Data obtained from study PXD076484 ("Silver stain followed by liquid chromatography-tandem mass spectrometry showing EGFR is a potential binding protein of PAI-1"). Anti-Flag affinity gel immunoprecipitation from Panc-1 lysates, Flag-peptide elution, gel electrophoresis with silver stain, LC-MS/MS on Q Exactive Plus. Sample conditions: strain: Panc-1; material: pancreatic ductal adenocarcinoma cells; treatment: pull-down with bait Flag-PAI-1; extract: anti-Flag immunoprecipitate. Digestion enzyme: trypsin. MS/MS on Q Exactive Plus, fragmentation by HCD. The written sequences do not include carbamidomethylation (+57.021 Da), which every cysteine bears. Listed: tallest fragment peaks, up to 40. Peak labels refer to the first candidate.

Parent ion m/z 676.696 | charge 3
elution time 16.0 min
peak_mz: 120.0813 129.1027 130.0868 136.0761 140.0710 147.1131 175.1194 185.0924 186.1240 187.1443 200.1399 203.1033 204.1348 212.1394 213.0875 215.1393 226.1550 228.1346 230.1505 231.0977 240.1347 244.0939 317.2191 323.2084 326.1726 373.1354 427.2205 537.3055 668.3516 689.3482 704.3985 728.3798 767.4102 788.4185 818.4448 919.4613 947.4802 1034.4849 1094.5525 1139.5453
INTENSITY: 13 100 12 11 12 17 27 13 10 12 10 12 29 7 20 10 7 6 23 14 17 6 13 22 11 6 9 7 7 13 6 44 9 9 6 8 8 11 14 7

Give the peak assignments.
129.1027 -> y1-H2O, 130.0868 -> y1-NH3, 147.1131 -> y1, 186.1240 -> y2-H2O, 203.1033 -> a2, 204.1348 -> y2, 213.0875 -> b2-H2O, 231.0977 -> b2, 317.2191 -> y3, 323.2084 -> int(KPP), 326.1726 -> b3-H2O, 373.1354 -> int(NEE), 427.2205 -> b4-H2O, 537.3055 -> int(PPKVD), 689.3482 -> y6, 728.3798 -> y13 2+, 788.4185 -> y7, 919.4613 -> y8, 1034.4849 -> y9

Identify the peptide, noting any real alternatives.
1. ETITKPPKVDMVNEEIGK, probability 0.99